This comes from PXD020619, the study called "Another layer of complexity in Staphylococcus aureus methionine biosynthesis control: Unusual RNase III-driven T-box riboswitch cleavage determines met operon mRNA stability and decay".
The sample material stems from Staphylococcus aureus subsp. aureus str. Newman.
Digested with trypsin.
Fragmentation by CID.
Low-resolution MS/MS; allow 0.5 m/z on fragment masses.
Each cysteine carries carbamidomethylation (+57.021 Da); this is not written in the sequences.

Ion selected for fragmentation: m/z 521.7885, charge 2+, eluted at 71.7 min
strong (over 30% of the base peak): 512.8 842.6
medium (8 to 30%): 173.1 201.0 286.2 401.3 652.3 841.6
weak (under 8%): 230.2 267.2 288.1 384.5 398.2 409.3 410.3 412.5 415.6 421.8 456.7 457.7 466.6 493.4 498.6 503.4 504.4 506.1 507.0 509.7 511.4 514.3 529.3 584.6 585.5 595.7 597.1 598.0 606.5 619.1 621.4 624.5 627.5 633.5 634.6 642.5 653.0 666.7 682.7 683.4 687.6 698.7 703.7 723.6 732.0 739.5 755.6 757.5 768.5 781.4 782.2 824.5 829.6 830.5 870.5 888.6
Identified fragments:
- 286.2: y2 +MK(+8)
- 401.3: y3 +D
- 514.3: y4 +I
- 627.5: y5 +L
- 755.6: y6 +Q
- 842.6: y7 +S
- 421.8: y7^2
- 201.0: b2 +TV
- 642.5: b6
- 757.5: b7 +D
- 511.4: b5-H2O
- 624.5: b6-H2O
- 739.5: b7-H2O
- 173.1: a2
- 512.8: precursor-H2O^2
Best match: TVSQLIDMK(+8)
Estimated probability: 99%
Modified residues: a heavy SILAC label on K9
Molecular formula: C38[13C]6H79N9[15N]2O15S
Calculated mass: 1041.5620 Da
Precursor error: +0.4 ppm
Cleavages seen: 6 of 8
Observed mass: 1041.562 Da
Order not shown by the fragments: T1-V2, M8-K9